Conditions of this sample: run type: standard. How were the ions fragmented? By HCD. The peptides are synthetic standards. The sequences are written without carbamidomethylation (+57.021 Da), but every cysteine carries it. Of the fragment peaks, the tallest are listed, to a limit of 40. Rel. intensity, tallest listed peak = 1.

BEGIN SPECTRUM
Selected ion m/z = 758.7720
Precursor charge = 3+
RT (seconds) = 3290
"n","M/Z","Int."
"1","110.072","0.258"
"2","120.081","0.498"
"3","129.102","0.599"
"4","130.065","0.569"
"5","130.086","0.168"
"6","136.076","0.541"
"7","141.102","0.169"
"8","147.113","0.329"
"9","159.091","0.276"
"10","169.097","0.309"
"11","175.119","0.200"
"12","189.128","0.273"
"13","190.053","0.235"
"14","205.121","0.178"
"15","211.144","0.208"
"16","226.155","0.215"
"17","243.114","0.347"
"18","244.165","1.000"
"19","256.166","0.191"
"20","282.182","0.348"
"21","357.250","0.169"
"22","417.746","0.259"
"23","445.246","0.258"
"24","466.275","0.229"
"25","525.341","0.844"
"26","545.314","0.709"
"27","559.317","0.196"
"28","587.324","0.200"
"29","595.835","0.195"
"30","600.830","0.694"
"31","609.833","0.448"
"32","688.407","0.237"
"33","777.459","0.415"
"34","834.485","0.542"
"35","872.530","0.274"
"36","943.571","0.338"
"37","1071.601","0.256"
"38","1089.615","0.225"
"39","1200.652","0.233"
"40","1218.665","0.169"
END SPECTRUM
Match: PPVRVVEGPWTLAALYPALPK - 0.99
Modified residues: none
Molecular formula: C110H172N26O26
Bond coverage: 12 of 20
Measured neutral mass: 2273.294 Da
Residues whose order the peaks leave open: P1-E7, A14-L15, P17-A18
Assigned peaks: {"129.102": "y1-H2O", "130.086": "y1-NH3", "136.076": "Imm-Y", "141.102": "int PA-CO", "147.113": "y1", "159.091": "Imm-W", "169.097": "int PA", "211.144": "int LP", "226.155": "y2-H2O", "244.165": "y2", "256.166": "int LAA", "282.182": "int PAL", "357.250": "y3", "417.746": "b8^2", "445.246": "int ALYP", "466.275": "b9^2", "525.341": "y5", "559.317": "b10^2", "600.830": "b11-H2O^2", "609.833": "b11^2", "688.407": "y6", "777.459": "b7", "834.485": "b8", "872.530": "y8", "943.571": "y9", "1200.652": "b11-H2O", "1218.665": "b11"}